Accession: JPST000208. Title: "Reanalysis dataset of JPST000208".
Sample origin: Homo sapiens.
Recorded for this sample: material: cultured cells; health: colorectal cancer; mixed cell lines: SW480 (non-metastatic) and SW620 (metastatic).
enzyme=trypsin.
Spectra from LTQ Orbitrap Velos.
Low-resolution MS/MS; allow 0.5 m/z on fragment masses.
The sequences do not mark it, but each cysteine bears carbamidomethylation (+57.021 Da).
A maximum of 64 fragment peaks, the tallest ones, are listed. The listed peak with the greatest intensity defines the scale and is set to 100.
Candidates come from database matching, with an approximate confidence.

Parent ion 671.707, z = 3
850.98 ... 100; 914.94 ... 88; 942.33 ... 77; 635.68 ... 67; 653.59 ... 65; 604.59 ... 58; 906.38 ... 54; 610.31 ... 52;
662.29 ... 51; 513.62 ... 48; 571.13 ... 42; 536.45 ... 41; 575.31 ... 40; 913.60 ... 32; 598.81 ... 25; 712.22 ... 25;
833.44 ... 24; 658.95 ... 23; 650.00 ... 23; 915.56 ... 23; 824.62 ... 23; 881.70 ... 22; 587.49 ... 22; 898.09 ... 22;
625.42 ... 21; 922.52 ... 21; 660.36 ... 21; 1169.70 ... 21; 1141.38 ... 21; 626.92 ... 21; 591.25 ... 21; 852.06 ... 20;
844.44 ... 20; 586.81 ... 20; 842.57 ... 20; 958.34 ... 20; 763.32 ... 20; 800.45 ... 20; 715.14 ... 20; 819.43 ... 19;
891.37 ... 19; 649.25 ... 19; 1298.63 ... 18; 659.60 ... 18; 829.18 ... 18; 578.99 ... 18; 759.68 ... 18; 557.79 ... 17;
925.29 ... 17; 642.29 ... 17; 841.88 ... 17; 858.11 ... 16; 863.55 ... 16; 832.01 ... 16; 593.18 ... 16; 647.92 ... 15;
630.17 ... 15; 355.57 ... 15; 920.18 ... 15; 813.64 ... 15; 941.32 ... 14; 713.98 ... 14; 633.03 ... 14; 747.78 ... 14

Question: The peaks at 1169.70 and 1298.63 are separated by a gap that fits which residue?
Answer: With a residue mass of 129.04, glutamate (E) matches the gap of 128.93.

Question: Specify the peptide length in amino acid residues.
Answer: 17 residues.

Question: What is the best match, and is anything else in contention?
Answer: ALQTERNELNEKVEVLK 99%

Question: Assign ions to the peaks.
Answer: 536.45 (y9++), 587.49 (y5), 610.31 (y15+++), 650.00 (b11++), 713.98 (b12++), 763.32 (b13++), 800.45 (y13++), 844.44 (y7), 850.98 (y14++), 914.94 (y15++), 942.33 (b8), 1169.70 (b10), 1298.63 (b11)

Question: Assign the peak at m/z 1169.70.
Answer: What appears at m/z 1169.70 is b10, namely the first 10 residues (ALQTERNELN), charge 1+.